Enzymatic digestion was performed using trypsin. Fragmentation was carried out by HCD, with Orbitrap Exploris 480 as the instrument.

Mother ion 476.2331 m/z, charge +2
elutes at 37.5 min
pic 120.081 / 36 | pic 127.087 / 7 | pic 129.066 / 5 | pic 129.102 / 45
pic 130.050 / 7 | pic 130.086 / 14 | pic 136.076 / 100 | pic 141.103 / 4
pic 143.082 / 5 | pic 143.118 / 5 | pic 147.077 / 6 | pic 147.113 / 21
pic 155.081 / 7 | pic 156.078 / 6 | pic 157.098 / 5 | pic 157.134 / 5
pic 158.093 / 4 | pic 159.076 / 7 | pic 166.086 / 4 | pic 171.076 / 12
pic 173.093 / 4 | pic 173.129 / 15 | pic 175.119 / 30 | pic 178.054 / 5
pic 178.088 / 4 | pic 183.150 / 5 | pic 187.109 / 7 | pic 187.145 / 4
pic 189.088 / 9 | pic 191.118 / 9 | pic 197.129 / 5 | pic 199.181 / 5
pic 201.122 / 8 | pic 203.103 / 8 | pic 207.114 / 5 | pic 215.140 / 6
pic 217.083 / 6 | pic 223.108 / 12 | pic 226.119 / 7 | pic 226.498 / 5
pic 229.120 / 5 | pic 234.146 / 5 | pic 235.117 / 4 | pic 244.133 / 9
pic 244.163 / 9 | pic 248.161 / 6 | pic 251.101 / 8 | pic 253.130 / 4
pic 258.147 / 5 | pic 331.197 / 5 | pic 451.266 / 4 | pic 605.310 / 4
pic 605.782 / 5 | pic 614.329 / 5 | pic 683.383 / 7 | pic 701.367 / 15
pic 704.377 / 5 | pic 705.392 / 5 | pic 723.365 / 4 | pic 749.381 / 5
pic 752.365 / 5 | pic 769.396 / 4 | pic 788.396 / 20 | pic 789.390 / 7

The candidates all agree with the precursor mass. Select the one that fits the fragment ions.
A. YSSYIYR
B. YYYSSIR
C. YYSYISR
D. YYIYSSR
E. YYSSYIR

A = YSSYIYR.

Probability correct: 98%
Ions assigned:
136.076 Y immonium
158.093 y1-NH3
175.119 y1
223.108 a2
251.101 b2
451.266 y3
614.329 y4
701.367 y5
788.396 y6